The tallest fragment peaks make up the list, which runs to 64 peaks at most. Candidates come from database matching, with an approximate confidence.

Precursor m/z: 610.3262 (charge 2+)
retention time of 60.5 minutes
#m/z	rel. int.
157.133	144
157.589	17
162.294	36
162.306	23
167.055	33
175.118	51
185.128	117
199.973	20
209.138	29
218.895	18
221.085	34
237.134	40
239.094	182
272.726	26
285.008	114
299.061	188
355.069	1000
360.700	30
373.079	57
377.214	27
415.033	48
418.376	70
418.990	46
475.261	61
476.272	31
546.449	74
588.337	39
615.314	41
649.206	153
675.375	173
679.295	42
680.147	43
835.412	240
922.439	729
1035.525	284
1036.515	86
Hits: {"AILSC[Carbamidomethyl]SLSNVR": "99%"}
Mods: carbamidomethylation on C5
Formula: C50H90N16O17S
Theoretical neutral mass: 1218.6391 Da
Error: -1.0 ppm
Source protein: Ribonuclease P/MRP protein subunit POP5 (pop5, A0A6P6PX91)
Location: 141-151
Neutral mass: 1218.638 Da
Explained peaks: y1 = 175.118; y4 = 475.261; y5 = 588.337; y6 = 675.375; y7 = 835.412; y8 = 922.439; y9 = 1035.525; b2 = 185.128; a2 = 157.133

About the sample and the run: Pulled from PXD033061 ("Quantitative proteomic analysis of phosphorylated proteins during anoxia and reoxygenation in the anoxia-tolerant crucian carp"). Material from Carassius carassius was analysed. Brain tissue lysed, acetone-precipitated, reduced, alkylated and trypsin-digested; phosphopeptides enriched on TiO2; nano-LC C18 50 cm, 180 min gradient; Q Exactive data-dependent top-10 HCD, label-free quantitation. The sample: material: brain; extract: phosphopeptides (TiO2 enrichment). Enzyme used for proteolysis: trypsin. Measurements were performed with Q Exactive as the instrument.